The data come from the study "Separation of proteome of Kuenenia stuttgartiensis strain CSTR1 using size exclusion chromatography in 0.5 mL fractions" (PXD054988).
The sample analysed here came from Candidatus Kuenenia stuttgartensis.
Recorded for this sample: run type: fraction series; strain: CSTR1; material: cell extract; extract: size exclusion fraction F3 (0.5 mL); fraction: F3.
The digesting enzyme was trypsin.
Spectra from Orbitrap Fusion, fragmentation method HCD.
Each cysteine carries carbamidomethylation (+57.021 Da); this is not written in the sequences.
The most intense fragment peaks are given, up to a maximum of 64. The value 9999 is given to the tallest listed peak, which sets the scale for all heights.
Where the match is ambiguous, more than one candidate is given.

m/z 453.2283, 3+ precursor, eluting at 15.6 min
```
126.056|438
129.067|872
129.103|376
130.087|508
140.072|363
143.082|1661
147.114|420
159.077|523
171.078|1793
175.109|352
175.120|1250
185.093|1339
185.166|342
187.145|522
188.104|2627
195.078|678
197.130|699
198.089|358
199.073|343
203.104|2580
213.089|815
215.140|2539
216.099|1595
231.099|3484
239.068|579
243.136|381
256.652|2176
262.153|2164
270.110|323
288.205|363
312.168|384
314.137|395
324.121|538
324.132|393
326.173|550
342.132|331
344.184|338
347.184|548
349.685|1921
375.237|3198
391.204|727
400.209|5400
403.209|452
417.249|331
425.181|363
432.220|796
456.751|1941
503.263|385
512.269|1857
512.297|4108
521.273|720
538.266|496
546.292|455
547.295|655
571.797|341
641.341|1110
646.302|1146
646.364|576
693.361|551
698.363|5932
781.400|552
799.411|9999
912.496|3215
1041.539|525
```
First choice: NTTEITGEHLSR 99%
Mods: none; Theoretical neutral mass: 1356.6634 Da; Mass error: -0.2 ppm; Explained intensity: 80%; Backbone bonds with an ion: 10 of 11; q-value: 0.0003; Precursor neutral mass: 1356.663 Da; Residues the ladder does not order: N1-T2
Fragment assignments:
m/z 159.077: TG internal
m/z 175.109: TT-CO internal
m/z 175.120: y1
m/z 185.093: TT-H2O internal
m/z 187.145: IT-CO internal
m/z 188.104: a2
m/z 197.130: IT-H2O internal
m/z 198.089: b2-H2O
m/z 199.073: b2-NH3
m/z 203.104: TT internal
m/z 213.089: TE-H2O internal
m/z 215.140: IT internal
m/z 216.099: b2
m/z 231.099: TE internal
m/z 243.136: EI internal
m/z 256.652: y4++
m/z 262.153: y2
m/z 312.168: y5-H2O++
m/z 324.132: GEH internal
m/z 326.173: TEI-H2O internal
m/z 344.184: TEI internal
m/z 349.685: y6++
m/z 375.237: y3
m/z 391.204: y7-H2O++
m/z 400.209: y7++
m/z 425.181: TGEH internal
m/z 456.751: y8++
m/z 512.269: y9-H2O++
m/z 512.297: y4
m/z 521.273: y9++
m/z 571.797: y10++
m/z 641.341: y5
m/z 698.363: y6
m/z 781.400: y7-H2O
m/z 799.411: y7
m/z 912.496: y8
m/z 1041.539: y9